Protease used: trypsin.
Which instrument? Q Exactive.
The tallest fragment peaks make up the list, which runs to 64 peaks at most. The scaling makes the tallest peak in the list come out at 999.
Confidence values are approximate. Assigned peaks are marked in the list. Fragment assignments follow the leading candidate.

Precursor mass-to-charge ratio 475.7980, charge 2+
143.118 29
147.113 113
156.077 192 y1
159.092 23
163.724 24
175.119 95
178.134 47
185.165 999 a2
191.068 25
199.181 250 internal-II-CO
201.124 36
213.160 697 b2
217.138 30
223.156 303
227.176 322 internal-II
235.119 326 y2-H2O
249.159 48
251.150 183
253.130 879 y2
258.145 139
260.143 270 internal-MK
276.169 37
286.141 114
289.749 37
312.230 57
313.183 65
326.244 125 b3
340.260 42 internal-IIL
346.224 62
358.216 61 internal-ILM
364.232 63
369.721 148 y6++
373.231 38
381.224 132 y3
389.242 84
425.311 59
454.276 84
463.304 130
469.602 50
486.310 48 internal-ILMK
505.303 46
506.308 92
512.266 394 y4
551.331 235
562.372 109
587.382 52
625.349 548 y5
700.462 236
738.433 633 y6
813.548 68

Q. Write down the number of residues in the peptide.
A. The peptide is 8 residues long.

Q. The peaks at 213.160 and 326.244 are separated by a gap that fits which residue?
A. Delta = 113.084; match: leucine or isoleucine (L/I) (residue mass 113.084).

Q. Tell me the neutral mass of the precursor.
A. Take the m/z, subtract 1.00728, multiply what remains by 2, and you get 949.581 Da.

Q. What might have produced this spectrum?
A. VIILMKPH [firm, 99%]

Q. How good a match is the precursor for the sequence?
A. The mass error is +3.3 ppm, as the calculated m/z is 475.7964.

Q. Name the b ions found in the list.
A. b2 and b3.

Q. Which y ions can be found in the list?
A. y1, y2, y3, y4, y5 and y6.

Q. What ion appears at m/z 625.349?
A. Peak at m/z 625.349, assigned y5: the last 5 residues (LMKPH), charge 1+.